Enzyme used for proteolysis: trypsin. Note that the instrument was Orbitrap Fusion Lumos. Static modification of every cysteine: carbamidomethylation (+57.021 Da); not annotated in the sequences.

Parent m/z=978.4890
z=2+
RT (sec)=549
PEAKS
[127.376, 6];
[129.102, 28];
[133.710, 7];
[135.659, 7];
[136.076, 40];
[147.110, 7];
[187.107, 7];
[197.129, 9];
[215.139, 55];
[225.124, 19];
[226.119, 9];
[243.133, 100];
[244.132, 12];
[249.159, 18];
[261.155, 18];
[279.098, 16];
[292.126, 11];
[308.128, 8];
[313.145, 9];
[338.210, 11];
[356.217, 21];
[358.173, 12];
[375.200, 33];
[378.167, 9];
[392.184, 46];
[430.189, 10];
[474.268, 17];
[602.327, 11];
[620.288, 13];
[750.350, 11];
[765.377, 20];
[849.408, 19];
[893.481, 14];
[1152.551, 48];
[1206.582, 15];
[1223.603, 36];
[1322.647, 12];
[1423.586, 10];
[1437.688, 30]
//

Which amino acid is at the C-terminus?
K, lysine.

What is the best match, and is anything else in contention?
ELLYDVAGSDKYQVNNK (confident, 99%)

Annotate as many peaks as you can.
y1-H2O: 129.102
immonium Y: 136.076
y1: 147.110
a2: 215.139
b2-H2O: 225.124
b2: 243.133
y2-NH3: 244.132
y2: 261.155
YD internal: 279.098
YQ internal: 292.126
b3-H2O: 338.210
b3: 356.217
y3-NH3: 358.173
y3: 375.200
YDV internal: 378.167
y4: 474.268
y5: 602.327
y6: 765.377
y7: 893.481
y10: 1152.551
y11-NH3: 1206.582
y11: 1223.603
y12: 1322.647
y13: 1437.688